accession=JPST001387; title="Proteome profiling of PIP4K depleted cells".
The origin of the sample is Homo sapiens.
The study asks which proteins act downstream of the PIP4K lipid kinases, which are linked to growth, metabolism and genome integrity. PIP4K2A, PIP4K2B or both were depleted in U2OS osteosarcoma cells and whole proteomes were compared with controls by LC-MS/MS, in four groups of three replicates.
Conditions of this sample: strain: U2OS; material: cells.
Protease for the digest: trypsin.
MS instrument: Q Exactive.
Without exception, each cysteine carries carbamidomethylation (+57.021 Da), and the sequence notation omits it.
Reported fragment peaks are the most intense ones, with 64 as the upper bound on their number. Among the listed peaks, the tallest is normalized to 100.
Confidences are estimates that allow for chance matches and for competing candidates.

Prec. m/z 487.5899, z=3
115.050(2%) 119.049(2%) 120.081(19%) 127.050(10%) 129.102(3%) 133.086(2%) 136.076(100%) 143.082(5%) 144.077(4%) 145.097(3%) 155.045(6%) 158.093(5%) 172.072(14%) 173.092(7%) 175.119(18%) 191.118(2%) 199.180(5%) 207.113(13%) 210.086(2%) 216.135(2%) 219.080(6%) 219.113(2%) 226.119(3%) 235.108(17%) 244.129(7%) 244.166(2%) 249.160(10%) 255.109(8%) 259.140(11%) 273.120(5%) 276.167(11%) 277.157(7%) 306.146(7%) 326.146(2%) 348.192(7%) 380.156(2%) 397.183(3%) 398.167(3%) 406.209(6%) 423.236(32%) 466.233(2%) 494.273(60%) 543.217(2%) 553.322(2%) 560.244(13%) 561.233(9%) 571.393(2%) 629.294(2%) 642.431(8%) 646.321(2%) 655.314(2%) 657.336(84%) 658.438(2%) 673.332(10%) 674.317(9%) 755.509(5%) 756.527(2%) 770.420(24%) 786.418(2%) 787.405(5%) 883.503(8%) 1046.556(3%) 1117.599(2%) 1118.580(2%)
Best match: GNTAAYLLYAFTR (almost certain, 99%)
Chemical formula: C68H101N17O19; Explained intensity: 89%; From protein: Arginine--tRNA ligase, cytoplasmic (RARS1, P54136); Position in protein: 528-540; Organism: Homo sapiens; Precursor neutral mass: 1459.748 Da; Residues whose order the peaks leave open: G1-N2, A5-Y6
Matched peaks:
| m/z | ion |
|---|---|
| 175.119 | y1 |
| 276.167 | y2 |
| 423.236 | y3 |
| 494.273 | y4 |
| 657.336 | y5 |
| 770.420 | y6 |
| 883.503 | y7 |
| 1117.599 | y9 |
| 172.072 | b2 |
| 273.120 | b3 |
| 158.093 | y1-NH3 |
| 259.140 | y2-NH3 |
| 406.209 | y3-NH3 |
| 155.045 | b2-NH3 |
| 255.109 | b3-H2O |
| 326.146 | b4-H2O |
| 397.183 | b5-H2O |
| 398.167 | b5-NH3 |
| 560.244 | b6-H2O |
| 561.233 | b6-NH3 |
| 673.332 | b7-H2O |
| 674.317 | b7-NH3 |
| 786.418 | b8-H2O |
| 787.405 | b8-NH3 |
| 144.077 | a2 |
| 143.082 | AA internal |
| 145.097 | TA-CO internal |
| 173.092 | TA internal |
| 191.118 | AF-CO internal |
| 207.113 | AY-CO internal |
| 219.113 | AF internal |
| 226.119 | TAA-H2O internal |
| 235.108 | AY internal |
| 244.129 | TAA internal |
| 249.160 | YL-CO internal |
| 277.157 | YL internal |
| 306.146 | AAY internal |
| 348.192 | AYL internal |
| 120.081 | immonium F |
| 136.076 | immonium Y |